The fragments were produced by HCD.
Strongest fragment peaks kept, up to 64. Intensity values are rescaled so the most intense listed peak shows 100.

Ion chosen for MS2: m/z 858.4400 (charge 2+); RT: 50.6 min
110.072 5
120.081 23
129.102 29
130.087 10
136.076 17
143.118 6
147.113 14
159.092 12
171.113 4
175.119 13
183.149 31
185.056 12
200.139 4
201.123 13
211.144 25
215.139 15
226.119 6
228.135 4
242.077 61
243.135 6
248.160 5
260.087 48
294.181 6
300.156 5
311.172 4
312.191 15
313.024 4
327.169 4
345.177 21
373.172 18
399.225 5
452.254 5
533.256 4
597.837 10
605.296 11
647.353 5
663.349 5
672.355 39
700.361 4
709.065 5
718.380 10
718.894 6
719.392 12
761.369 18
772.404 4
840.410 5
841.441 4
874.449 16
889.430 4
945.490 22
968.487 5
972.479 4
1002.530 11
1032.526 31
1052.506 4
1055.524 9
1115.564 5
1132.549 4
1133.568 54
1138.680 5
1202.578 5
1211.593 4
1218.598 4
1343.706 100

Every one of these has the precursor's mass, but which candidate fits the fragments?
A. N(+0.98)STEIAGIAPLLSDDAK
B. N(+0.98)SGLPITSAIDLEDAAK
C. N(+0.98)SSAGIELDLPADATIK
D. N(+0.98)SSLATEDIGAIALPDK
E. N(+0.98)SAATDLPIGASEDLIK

Option B.

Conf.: high
Peaks accounted for:
m/z 147.11: y1
m/z 533.26: y5
m/z 761.37: y7
m/z 874.45: y8
m/z 945.49: y9
m/z 1032.53: y10
m/z 1133.57: y11
m/z 1343.71: y13
m/z 672.36: y13^2
m/z 260.09: b3
m/z 373.17: b4
m/z 129.10: y1-H2O
m/z 130.09: y1-NH3
m/z 200.14: y2-H2O
m/z 201.12: y2-NH3
m/z 1115.56: y11-H2O
m/z 663.35: y13-H2O^2
m/z 185.06: b2-H2O
m/z 242.08: b3-H2O
m/z 345.18: a4
m/z 143.12: int(GL-CO)
m/z 171.11: int(GL)
m/z 183.15: int(LP-CO)
m/z 211.14: int(LP)
m/z 215.14: int(IT)
m/z 243.14: int(LE)
m/z 294.18: int(PIT-H2O)
m/z 300.16: int(AID)
m/z 312.19: int(PIT)
m/z 399.23: int(PITS)